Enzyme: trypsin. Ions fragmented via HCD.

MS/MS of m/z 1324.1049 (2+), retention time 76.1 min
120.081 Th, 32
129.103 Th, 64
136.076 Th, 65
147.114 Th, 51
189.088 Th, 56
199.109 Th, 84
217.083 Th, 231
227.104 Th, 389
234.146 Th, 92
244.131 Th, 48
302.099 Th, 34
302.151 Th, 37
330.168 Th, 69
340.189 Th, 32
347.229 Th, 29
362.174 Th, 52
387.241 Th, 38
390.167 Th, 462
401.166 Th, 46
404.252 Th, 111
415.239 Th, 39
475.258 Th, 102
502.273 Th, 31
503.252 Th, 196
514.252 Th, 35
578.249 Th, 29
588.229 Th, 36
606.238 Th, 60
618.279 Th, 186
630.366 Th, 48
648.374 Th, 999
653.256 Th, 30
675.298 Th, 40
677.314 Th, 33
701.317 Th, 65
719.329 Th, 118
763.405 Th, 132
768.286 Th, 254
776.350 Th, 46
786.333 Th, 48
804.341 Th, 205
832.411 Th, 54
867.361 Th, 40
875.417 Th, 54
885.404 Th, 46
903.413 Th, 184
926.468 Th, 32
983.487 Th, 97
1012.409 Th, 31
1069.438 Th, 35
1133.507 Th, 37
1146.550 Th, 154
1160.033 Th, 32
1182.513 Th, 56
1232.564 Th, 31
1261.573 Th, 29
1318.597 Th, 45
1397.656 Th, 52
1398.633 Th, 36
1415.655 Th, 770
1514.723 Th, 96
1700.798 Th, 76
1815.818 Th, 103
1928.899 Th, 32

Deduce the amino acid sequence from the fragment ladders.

At charge 2+, a precursor m/z of 1324.1049 gives a neutral mass of 2646.195 Da.

Reading from the C-terminal end, the y series starts at water plus a proton (19.018):
y1 147.114: +128.096 = K
y2 234.146: +87.032 = S
y3 347.229: +113.083 = L/I
y4 404.252: +57.023 = G
y6 648.374: +244.122 = perhaps F + P, or L/I + M (order unknown)
y7 763.405: +115.031 = D
y8 926.468: +163.063 = Y
y9 983.487: +57.019 = G
y10 1146.550: +163.063 = Y
y11 1261.573: +115.023 = D
y12 1318.597: +57.024 = G
y13 1415.655: +97.058 = P
y14 1514.723: +99.068 = V
y 1700.798: +186.075 = perhaps W, or A + D, or E + G (order unknown)
y 1815.818: +115.020 = perhaps D
y 1928.899: +113.081 = L/I
Delta mass, final y ion to intact peptide (MH+): 718.30 = a stretch of undetermined residues

b ladder from the N-terminus, baseline proton = 1.007:
b2 217.083: +216.076 = perhaps C + L/I, or D + T, or E + S (order unknown)
b3 330.168: +113.085 = L/I
b 719.329: +389.161 = a stretch of undetermined residues
b 832.411: +113.082 = L/I
b 1133.507: +301.096 = perhaps D + W (order unknown)
b 1232.564: +99.057 = V

That gives [216.076 Da]L[389.161 Da]L[115.020 Da][186.075 Da]VPGDYGYD[244.122 Da]GLSK; these steps do not settle the rest. Mass does not tell L from I, so L stands for either.

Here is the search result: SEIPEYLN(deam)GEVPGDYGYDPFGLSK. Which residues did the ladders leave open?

216.076 = SE (calculated 216.075)
389.161 = PEY (calculated 389.159)
115.020 = N(deam) (calculated 115.027)
186.075 = GE (calculated 186.064)
244.122 = PF (calculated 244.121)
Calculated mass 2646.201 Da; observed 2646.195 Da.

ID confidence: 99%
Fragment assignments:
| m/z | ion |
|---|---|
| 120.081 | immonium F |
| 129.103 | y1-H2O+ |
| 136.076 | immonium Y |
| 147.114 | y1+ |
| 189.088 | a2+ |
| 199.109 | int(PE-CO) |
| 217.083 | b2+ |
| 227.104 | int(PE) |
| 234.146 | y2+ |
| 302.099 | int(N(deam)GE) |
| 302.151 | int(PFG) |
| 330.168 | b3+ |
| 340.189 | int(EIP) |
| 347.229 | y3+ |
| 390.167 | int(PEY) |
| 401.166 | int(N(deam)GEV) |
| 404.252 | y4+ |
| 503.252 | int(IPEY) |
| 618.279 | int(PEYLN(deam)) |
| 630.366 | y6-H2O+ |
| 648.374 | y6+ |
| 653.256 | int(PGDYGY) |
| 675.298 | int(PEYLN(deam)G) |
| 701.317 | b6-H2O+ |
| 719.329 | b6+ |
| 763.405 | y7+ |
| 832.411 | b7+ |
| 926.468 | y8+ |
| 983.487 | y9+ |
| 1133.507 | b10+ |
| 1146.550 | y10+ |
| 1232.564 | b11+ |
| 1261.573 | y11+ |
| 1318.597 | y12+ |
| 1397.656 | y13-H2O+ |
| 1398.633 | y13-NH3+ |
| 1415.655 | y13+ |
| 1514.723 | y14+ |
| 1700.798 | y16+ |
| 1815.818 | y17+ |
| 1928.899 | y18+ |